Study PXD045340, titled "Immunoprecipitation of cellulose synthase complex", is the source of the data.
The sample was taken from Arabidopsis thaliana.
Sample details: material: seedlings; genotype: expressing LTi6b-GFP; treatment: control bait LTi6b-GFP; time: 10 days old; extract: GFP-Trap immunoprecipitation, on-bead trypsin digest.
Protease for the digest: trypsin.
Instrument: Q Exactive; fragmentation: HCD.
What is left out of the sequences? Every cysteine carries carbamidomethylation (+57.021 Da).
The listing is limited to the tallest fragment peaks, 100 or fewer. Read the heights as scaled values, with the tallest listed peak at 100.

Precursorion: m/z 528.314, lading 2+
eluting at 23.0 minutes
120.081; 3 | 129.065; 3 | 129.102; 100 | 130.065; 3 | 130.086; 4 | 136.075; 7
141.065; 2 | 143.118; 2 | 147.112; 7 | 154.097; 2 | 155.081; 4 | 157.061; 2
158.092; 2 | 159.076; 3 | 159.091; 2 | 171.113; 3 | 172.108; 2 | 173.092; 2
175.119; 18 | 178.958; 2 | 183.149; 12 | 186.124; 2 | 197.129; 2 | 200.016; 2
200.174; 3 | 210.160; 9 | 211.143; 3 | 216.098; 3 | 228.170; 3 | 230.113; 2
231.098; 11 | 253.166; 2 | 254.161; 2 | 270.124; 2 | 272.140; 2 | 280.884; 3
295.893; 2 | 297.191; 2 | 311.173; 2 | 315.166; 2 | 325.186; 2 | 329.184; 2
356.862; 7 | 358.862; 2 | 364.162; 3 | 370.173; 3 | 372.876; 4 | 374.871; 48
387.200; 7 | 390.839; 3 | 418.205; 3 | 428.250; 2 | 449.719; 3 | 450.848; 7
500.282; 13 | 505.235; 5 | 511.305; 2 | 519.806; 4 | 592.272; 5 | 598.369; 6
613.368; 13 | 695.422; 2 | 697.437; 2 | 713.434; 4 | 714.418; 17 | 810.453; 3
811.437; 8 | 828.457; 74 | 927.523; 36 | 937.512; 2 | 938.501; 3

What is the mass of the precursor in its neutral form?
Taking the proton mass 1.00728 off the m/z and then multiplying by 2 gives 1054.613 Da.

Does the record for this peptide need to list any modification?
No, none to report.

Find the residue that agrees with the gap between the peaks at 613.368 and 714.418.
The interval measures 101.050 and matches threonine (T), residue mass 101.048.

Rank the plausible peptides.
KVNTLIRPD
Conf.: confident, 99%
Also possible: none

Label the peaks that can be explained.
828.457: y7; 927.523: y8; 714.418: y6; 613.368: y5; 500.282: y4; 231.098: y2; 210.160: b2-H2O; 811.437: y7-NH3; 387.200: y3; 519.806: parent-NH3++; 810.453: y7-H2O; 228.170: b2; 211.143: b2-NH3; 370.173: y3-NH3; 200.174: a2; 329.184: internal NTL; 315.166: internal VNT; 325.186: b3-NH3; 428.250: internal VNTL; 311.173: internal NTL-H2O